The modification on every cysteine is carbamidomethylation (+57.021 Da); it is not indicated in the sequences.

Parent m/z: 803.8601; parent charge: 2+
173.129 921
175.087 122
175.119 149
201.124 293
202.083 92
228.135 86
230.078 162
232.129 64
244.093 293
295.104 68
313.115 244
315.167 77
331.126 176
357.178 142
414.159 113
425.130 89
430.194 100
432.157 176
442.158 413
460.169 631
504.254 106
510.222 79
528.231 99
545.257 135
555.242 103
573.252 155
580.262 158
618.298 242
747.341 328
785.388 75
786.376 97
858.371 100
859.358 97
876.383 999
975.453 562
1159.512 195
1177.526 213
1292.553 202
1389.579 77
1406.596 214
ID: SINDW[Oxidation]VEENTNNR
Estimated confidence: good
Modifications: oxidation on W5; Error: +2.3 ppm; Explained intensity: 66%; Measured neutral mass: 1605.706 Da; Residues the ladder does not order: S1-I2, T10-N12
Interpreted peaks: 876.383: y7; 173.129: a2; 975.453: y8; 747.341: y6; 244.093: internal EN; 201.124: b2; 618.298: y5; 1406.596: y11; 1177.526: y9; 1292.553: y10; 1159.512: y9-H2O; 230.078: internal ND; 580.262: y9-H2O++; 175.119: y1; 504.254: y4; 858.371: y7-H2O; 430.194: b4; 859.358: y7-NH3; 202.083: internal ND-CO; 228.135: internal IN; 315.167: b3; 1389.579: y11-NH3

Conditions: Biological source: Bombyx mori. Conditions of this sample: material: whole animal; time: pupa, day 3 post-pupation; stage: pupa. Digest: trypsin. Which instrument and fragmentation? Orbitrap Exploris 480 and HCD.